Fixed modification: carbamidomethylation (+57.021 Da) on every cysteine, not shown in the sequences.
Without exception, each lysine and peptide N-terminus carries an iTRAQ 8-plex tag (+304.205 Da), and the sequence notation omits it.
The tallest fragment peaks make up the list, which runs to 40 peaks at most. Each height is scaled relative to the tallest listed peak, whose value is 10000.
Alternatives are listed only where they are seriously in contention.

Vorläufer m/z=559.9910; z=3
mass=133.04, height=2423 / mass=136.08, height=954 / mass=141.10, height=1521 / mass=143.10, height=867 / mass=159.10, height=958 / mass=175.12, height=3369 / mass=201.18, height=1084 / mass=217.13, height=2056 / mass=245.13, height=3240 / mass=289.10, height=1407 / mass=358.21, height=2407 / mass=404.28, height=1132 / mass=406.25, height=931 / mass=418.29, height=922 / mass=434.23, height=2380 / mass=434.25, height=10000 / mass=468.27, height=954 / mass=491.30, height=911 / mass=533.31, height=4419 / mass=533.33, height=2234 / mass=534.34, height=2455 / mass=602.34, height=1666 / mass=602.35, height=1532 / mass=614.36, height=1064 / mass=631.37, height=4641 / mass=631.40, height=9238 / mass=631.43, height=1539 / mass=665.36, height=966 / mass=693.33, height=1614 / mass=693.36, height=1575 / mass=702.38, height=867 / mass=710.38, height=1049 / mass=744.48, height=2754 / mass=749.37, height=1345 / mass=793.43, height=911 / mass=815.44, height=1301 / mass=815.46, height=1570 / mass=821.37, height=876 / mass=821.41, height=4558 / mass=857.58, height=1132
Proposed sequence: EVCQLLPFLVR, probability 0.99
Elemental formula: C70[13C]7H128N19[15N]O19S; Calculated mass: 1676.9591 Da; Mass error: -4.7 ppm; Matched intensity: 52%; Backbone bonds with an ion: 8 of 10; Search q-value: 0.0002
Labelled peaks:
175.12	y1
534.34	y4
631.40	y5
744.48	y6
857.58	y7
434.25	b1
533.33	b2
693.36	b3
821.41	b4
614.36	y5-NH3
406.25	a1
665.36	a3
793.43	a4
289.10	int CQ
358.21	int LPF

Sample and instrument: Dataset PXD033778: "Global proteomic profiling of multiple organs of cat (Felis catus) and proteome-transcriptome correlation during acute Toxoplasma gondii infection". Taxon: Felis catus. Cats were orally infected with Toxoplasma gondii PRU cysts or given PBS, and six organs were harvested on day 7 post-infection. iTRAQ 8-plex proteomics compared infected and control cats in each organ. Experimental condition: time: 7 days post-infection. The protease here was trypsin. The peptides were measured on TripleTOF 5600.